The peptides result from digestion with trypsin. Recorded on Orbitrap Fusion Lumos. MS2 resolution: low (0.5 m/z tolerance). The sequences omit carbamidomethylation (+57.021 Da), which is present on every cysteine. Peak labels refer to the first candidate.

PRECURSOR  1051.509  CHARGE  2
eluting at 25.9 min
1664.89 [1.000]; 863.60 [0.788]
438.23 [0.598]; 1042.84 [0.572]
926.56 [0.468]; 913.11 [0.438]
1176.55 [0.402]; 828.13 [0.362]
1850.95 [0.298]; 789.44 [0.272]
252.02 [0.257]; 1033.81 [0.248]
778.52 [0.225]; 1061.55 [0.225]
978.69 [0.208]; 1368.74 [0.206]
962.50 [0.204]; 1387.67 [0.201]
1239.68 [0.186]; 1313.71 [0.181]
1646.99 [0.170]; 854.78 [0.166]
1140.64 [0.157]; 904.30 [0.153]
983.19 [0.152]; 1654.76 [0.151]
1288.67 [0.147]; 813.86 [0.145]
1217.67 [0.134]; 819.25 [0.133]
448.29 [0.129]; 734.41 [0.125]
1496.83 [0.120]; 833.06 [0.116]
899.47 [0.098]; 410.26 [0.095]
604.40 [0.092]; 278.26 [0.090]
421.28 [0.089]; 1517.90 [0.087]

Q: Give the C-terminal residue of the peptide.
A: Lysine, i.e. K.

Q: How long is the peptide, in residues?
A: A total of 20 residues.

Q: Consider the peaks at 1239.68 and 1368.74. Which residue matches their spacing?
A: Measured gap 129.06 versus residue mass 129.04: a match to glutamate (E).

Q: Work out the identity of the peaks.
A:
y16	1664.89
b17²⁺ or b8	863.60
b4	438.23
precursor-H2O²⁺	1042.84
y9	926.56
b18²⁺	913.11
b11	1176.55
b16²⁺	828.13
y18	1850.95
y8	789.44
b2	252.02
b15²⁺	778.52
b10	1061.55
b19²⁺	978.69
y13	1368.74
b9	962.50
y12	1239.68
b12	1313.71
y11	1140.64
y19²⁺	983.19
b16	1654.76
y4	448.29
b7	734.41
y14	1496.83
y16²⁺	833.06
a4	410.26
y6	604.40
y2	278.26
b4-NH3	421.28

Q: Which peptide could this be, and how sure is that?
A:
  HNGEPAQEVVDHGQGVAVMK (0.99)

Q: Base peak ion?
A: m/z 1664.89 is labelled y16, which refers to the last 16 residues (PAQEVVDHGQGVAVMK), charge 1+.